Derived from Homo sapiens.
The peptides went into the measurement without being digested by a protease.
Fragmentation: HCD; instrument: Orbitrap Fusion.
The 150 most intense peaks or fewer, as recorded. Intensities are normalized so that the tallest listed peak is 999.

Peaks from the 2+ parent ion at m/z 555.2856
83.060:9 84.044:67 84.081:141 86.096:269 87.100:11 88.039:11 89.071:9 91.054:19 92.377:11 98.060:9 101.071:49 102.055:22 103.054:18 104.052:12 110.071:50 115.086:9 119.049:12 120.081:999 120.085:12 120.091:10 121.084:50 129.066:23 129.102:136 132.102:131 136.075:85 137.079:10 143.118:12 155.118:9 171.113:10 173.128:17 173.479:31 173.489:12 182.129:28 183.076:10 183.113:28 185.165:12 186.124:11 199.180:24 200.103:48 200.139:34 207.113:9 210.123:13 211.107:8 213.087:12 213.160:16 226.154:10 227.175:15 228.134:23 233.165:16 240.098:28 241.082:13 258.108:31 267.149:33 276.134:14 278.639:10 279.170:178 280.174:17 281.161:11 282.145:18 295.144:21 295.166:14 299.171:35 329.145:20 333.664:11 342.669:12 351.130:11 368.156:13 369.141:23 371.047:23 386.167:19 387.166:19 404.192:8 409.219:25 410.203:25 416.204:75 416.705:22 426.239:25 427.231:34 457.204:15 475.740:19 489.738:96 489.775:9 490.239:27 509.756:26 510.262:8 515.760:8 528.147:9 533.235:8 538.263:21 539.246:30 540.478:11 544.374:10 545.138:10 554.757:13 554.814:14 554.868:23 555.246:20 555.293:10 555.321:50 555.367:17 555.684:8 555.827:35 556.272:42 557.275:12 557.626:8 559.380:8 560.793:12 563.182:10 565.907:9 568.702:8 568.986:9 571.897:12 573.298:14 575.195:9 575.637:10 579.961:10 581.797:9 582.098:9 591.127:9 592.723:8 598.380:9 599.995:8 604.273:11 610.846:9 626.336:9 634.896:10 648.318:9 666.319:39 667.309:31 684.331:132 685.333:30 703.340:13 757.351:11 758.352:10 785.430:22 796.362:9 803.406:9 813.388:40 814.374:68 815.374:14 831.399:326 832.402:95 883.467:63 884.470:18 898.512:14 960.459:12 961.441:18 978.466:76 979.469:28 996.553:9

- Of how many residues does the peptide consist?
  Its length is 9 residues.

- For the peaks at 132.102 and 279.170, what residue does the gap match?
  The match is phenylalanine (F): gap 147.068, residue mass 147.068.

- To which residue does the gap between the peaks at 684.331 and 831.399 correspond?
  The spacing of 147.068 matches phenylalanine (F), whose residue mass is 147.068.

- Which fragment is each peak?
  132.102	y1 +L
279.170	y2 +F
426.239	y3 +F
228.134	b2 +QV
299.171	b3 +A
427.231	b4 +Q
684.331	b6 +EQ
831.399	b7 +F
978.466	b8 +F
210.123	b2-H2O
211.107	b2-NH3
281.161	b3-H2O
282.145	b3-NH3
409.219	b4-H2O
410.203	b4-NH3
538.263	b5-H2O
539.246	b5-NH3
666.319	b6-H2O
667.309	b6-NH3
813.388	b7-H2O
814.374	b7-NH3
960.459	b8-H2O
961.441	b8-NH3
101.071	a1
200.139	a2
803.406	a7
143.118	internal VA-CO
171.113	internal VA
200.103	internal AQ
240.098	internal QE-H2O
258.108	internal QE
267.149	internal FF-CO
276.134	internal QF
295.144	internal FF
329.145	internal AQE
368.156	internal QEQ-H2O
386.167	internal QEQ
457.204	internal AQEQ
533.235	internal QEQF
84.044	immonium E-H2O
86.096	immonium L/I
102.055	immonium E
120.081	immonium F
87.100	immonium L/I isotope
121.084	immonium F isotope
280.174	y2 isotope
685.333	b6 isotope
815.374	b7-NH3 isotope
832.402	b7 isotope
979.469	b8 isotope

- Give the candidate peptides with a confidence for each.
  QVAQEQFFL (99%)

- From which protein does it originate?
  Ubiquitin carboxyl-terminal hydrolase 9X (USP9X, Q93008), residues 1330 to 1338.

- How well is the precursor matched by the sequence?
  theoretical_mz=555.2849; error=+1.2 ppm.

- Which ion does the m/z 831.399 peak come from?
  The ion at m/z 831.399 is b7, corresponding to the first 7 residues (QVAQEQF), charge 1+.